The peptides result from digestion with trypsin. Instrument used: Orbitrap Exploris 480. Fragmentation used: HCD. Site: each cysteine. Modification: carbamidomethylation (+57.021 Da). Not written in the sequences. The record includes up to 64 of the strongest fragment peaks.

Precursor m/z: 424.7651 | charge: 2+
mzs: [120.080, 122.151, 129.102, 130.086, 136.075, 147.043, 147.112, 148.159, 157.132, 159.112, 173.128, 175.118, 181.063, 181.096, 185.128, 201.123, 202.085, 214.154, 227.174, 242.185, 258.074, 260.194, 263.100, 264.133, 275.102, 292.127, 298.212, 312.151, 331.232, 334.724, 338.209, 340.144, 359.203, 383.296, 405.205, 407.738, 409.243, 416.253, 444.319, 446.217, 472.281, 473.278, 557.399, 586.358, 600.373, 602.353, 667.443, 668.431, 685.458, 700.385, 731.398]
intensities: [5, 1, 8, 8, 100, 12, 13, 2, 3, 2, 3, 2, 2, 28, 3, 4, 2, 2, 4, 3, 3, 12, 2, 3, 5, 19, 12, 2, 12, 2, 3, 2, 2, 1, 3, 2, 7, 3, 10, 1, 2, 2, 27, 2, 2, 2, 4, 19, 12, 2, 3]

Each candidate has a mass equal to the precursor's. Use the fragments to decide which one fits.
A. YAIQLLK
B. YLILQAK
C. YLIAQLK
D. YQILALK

YQILALK, listed as D.

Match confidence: 99%
Labelled peaks: {"129.102": "y1-18", "130.086": "y1-17", "136.075": "Y immonium", "147.112": "y1", "157.132": "int LA-28", "185.128": "int LA", "227.174": "int IL", "242.185": "y2-18", "260.194": "y2", "264.133": "a2", "275.102": "b2-17", "292.127": "b2", "298.212": "int ILA", "331.232": "y3", "405.205": "b3", "416.253": "parent-17^2", "444.319": "y4", "557.399": "y5", "668.431": "y6-17", "685.458": "y6"}